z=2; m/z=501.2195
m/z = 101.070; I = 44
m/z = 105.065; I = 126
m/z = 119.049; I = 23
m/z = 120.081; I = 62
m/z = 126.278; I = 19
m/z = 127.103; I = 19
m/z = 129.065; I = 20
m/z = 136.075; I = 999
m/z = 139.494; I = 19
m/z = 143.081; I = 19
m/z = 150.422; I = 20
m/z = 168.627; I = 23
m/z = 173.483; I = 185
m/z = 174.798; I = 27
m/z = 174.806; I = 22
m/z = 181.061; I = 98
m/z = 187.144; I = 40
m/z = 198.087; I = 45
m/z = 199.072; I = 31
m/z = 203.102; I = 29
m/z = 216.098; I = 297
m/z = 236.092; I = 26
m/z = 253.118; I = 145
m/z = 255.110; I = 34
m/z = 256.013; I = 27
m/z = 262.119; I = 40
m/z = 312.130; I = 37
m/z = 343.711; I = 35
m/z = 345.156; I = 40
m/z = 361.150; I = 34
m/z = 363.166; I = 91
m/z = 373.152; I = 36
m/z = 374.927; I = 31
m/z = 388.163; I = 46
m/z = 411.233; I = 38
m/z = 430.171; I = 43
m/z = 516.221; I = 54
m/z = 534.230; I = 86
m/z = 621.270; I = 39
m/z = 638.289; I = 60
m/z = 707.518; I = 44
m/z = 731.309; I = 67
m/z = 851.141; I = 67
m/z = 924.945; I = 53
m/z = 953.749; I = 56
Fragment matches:
ion	m/z
immonium Y	136.075
b2	216.098
y2	253.118
b3	363.166
b6	534.230
b8-H2O	731.309
immonium F	120.081
b6-H2O	516.221
b2-H2O	198.087
immonium Q	101.070
int FGG	262.119
b3-H2O	345.156
b2-NH3	199.072
Hits:
1. SQFGGGSQYA | confident
Modifications: none | Elemental formula: C43H60N12O16 | Theoretical neutral mass: 1000.4250 Da | Share of listed intensity explained: 59% | Bond coverage: 4 of 9 | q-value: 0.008 | Protein match: Eukaryotic translation initiation factor 3 subunit D (EIF3D, O15371) | Protein positions: 61-70 | Observed mass: 1000.424 Da | Residues whose order the peaks leave open: S1-Q2, S7-Q8, Y9-A10

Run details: The sample was sourced from Homo sapiens. Experimental condition: run type: fraction series; strain: SK-N-MC expressing HLA-A*02:01; material: cells; health: Ewing sarcoma; treatment: untreated; extract: HLA class I peptides (bb7.2 immunoprecipitation); fraction: 10. Was there a digestion step? No, the peptides were measured without protease treatment. The mass spectrometer was Orbitrap Fusion.